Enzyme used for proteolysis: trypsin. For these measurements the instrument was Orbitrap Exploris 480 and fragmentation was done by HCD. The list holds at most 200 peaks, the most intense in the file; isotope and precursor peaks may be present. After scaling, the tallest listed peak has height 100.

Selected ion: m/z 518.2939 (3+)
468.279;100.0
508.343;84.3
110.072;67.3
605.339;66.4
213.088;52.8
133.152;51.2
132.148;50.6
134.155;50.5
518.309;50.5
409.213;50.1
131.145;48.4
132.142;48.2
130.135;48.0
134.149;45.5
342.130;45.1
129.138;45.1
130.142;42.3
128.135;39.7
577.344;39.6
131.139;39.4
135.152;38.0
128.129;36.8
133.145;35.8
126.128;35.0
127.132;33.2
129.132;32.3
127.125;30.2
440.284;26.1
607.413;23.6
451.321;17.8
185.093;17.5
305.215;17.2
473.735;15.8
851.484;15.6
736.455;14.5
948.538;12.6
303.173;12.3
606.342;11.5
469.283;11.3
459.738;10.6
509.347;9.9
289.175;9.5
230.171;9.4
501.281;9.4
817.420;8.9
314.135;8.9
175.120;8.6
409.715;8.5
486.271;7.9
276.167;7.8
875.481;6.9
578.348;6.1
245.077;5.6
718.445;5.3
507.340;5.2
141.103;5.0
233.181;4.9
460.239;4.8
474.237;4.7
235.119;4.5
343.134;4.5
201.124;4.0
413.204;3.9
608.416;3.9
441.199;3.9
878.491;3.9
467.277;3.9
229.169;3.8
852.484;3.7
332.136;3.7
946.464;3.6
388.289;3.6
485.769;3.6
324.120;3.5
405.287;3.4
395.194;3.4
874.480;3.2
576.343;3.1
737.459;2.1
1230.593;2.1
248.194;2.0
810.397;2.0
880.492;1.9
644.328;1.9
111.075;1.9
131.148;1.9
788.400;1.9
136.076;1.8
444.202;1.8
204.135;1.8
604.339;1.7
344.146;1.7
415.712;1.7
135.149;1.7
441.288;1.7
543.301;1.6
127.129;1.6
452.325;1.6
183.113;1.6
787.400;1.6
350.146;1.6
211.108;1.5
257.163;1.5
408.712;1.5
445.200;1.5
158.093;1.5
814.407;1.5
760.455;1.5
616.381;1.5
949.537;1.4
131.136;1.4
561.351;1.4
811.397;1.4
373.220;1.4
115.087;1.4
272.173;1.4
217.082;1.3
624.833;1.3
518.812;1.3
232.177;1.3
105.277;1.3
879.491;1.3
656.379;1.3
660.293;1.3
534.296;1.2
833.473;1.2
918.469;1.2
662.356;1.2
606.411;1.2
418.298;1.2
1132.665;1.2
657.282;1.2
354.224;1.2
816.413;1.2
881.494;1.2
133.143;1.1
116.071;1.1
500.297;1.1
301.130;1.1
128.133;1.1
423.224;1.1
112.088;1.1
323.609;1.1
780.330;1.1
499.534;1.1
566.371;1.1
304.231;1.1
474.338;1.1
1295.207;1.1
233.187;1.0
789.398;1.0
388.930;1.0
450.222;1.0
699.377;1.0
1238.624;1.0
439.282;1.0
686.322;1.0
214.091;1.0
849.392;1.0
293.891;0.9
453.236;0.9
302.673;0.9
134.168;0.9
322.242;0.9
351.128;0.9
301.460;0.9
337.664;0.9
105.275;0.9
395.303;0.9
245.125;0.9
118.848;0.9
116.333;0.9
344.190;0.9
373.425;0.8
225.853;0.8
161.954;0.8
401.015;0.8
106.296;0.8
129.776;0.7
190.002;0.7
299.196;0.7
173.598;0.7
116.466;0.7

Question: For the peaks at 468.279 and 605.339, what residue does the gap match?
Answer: Gap: 137.060 | Match: histidine (H) | Residue mass: 137.059

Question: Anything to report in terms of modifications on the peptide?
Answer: Yes, specifically a TMTpro tag on the N-terminus and a TMTpro tag on K8.

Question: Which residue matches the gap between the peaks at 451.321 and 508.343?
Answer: Gap: 57.022 | Match: glycine (G) | Residue mass: 57.021

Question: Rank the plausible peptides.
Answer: [TMTpro]-YHPDEVGK[TMTpro] [almost certain]

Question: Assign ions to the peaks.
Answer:
- y1+, 451.321
- y2+, 508.343
- y3+, 607.413
- y4+, 736.455
- y5+, 851.484
- y6+, 948.538
- y7++, 543.301
- b1+, 468.279
- b2+, 605.339
- b2++, 303.173
- b4+, 817.420
- b4++, 409.213
- b5+, 946.464
- b5++, 473.735
- y4-H2O+, 718.445
- y5-H2O+, 833.473
- y7-H2O++, 534.296
- a1+, 440.284
- a2+, 577.344
- a5+, 918.469
- int(PD-CO), 185.093
- int(PD), 213.088
- int(DE-CO), 217.082
- int(HP), 235.119
- int(DE), 245.077
- int(PDE-H2O), 324.120
- int(PDE), 342.130
- int(DEV), 344.146
- int(HPD), 350.146
- int(PDEV), 441.199
- imm. H, 110.072
- imm. Y, 136.076
- cleaved tag, 305.215
- reporter ion, 126.128
- reporter ion, 127.125
- reporter ion, 127.129
- reporter ion, 127.132
- reporter ion, 128.129
- reporter ion, 128.133
- reporter ion, 128.135
- reporter ion, 129.132
- reporter ion, 129.138
- reporter ion, 130.135
- reporter ion, 130.142
- reporter ion, 131.136
- reporter ion, 131.139
- reporter ion, 131.145
- reporter ion, 131.148
- reporter ion, 132.142
- reporter ion, 132.148
- reporter ion, 133.143
- reporter ion, 133.145
- reporter ion, 133.152
- reporter ion, 134.149
- reporter ion, 134.155
- reporter ion, 135.149
- reporter ion, 135.152
- imm. H iso1, 111.075
- int(PD) iso1, 214.091
- int(PDE) iso1, 343.134
- b4++ iso1, 409.715
- a1+ iso1, 441.288
- y1+ iso1, 452.325
- b1+ iso1, 469.283
- b5++ iso1, 474.237
- y2+ iso1, 509.347
- a2+ iso1, 578.348
- b2+ iso1, 606.342
- y3+ iso1, 608.416
- y4+ iso1, 737.459
- y5+ iso1, 852.484
- y6+ iso1, 949.537

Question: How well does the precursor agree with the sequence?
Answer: The deviation from the calculated m/z of 518.2920 is +3.6 ppm.

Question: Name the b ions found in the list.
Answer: b1, b2, b4 and b5.